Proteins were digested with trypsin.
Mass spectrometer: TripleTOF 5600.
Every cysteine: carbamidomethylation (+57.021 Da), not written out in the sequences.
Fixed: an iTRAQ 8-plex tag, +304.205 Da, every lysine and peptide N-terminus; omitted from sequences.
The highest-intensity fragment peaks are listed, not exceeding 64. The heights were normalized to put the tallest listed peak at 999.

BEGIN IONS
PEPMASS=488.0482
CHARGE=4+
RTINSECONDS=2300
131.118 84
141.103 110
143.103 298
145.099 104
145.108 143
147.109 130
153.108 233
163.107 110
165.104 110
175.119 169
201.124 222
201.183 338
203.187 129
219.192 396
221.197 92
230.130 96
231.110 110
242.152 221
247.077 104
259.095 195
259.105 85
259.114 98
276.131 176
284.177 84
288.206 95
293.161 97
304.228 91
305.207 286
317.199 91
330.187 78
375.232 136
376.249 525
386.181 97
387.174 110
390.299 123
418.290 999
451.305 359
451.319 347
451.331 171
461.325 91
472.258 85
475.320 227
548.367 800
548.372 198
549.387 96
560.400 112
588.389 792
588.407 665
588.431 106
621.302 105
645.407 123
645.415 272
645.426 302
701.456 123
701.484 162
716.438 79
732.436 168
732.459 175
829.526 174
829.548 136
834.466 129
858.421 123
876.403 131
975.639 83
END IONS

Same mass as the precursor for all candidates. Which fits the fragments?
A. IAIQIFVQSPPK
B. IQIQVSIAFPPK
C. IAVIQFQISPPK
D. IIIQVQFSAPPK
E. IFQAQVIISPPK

Candidate C, IAVIQFQISPPK. Matching the b and y ions to the spectrum gives 5 for A, 4 for B, 7 for C, 4 for D and 5 for E.

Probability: 0.99
What each peak is: 588.407 (b3) | 451.319 (y1) | 645.426 (y3) | 548.372 (y2) | 732.459 (y4) | 701.484 (b4) | 829.548 (b5) | 390.299 (a1)